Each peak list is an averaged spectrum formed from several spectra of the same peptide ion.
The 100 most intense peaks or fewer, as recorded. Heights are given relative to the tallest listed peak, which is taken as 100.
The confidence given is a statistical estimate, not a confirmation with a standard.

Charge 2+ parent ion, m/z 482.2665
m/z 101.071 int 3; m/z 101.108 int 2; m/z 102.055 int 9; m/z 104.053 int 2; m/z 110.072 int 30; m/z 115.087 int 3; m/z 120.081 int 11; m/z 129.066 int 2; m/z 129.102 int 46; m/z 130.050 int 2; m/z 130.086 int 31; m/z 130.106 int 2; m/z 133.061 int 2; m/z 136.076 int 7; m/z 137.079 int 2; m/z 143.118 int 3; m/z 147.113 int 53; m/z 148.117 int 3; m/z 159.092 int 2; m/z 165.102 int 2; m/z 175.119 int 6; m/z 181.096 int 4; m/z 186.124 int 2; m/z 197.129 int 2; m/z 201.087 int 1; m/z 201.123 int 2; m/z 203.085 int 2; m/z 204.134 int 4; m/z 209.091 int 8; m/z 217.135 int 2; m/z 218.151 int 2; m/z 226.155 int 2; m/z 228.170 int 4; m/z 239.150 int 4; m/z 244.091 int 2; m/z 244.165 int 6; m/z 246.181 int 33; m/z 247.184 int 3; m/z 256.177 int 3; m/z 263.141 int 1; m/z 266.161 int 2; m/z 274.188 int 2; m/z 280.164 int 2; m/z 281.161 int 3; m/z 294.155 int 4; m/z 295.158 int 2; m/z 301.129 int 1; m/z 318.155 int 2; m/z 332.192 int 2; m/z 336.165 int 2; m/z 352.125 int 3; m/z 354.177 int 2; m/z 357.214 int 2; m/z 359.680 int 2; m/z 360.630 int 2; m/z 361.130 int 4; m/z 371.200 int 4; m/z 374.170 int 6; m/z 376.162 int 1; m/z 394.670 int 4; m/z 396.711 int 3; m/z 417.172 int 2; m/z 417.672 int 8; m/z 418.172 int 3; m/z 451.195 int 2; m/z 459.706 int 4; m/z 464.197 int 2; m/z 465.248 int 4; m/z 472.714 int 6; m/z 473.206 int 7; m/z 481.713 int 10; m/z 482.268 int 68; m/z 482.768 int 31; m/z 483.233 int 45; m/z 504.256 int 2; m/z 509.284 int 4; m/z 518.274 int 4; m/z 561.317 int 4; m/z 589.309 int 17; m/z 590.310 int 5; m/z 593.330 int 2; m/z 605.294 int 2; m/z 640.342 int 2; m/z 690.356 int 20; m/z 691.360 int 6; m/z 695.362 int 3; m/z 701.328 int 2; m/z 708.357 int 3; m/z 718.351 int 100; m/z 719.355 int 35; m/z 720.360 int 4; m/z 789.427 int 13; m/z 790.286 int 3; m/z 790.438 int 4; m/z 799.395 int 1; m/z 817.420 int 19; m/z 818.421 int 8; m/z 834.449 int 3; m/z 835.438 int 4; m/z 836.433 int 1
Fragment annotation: 147.113 is y1 | 246.181 is y2 | 593.330 is y5 | 708.357 is y6 | 256.177 is b2 | 371.200 is b3 | 518.274 is b4 | 589.309 is b5 | 718.351 is b6 | 359.680 is b6++ | 817.420 is b7 | 129.102 is y1-H2O | 130.086 is y1-NH3 | 228.170 is y2-H2O | 357.214 is y3-H2O | 239.150 is b2-NH3 | 354.177 is b3-NH3 | 701.328 is b6-NH3 | 561.317 is a5 | 690.356 is a6 | 789.427 is a7 | 482.268 is precursor++ | 201.087 is internal-AE | 101.108 is K immonium | 102.055 is E immonium | 120.081 is F immonium | 130.106 is y1-H2O 13C | 148.117 is y1 13C | 247.184 is y2 13C | 482.768 is precursor++ 13C | 590.310 is b5 13C | 691.360 is a6 13C | 719.355 is b6 13C | 720.360 is b6 13C2 | 790.438 is a7 13C | 818.421 is b7 13C
Possible sequences:
1) VRDFAEVK | very high
Molecular formula: C43H70N12O13
Share of listed intensity explained: 68%
Taxon: Escherichia coli

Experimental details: Species sampled: Escherichia coli. Fragmentation was carried out by HCD.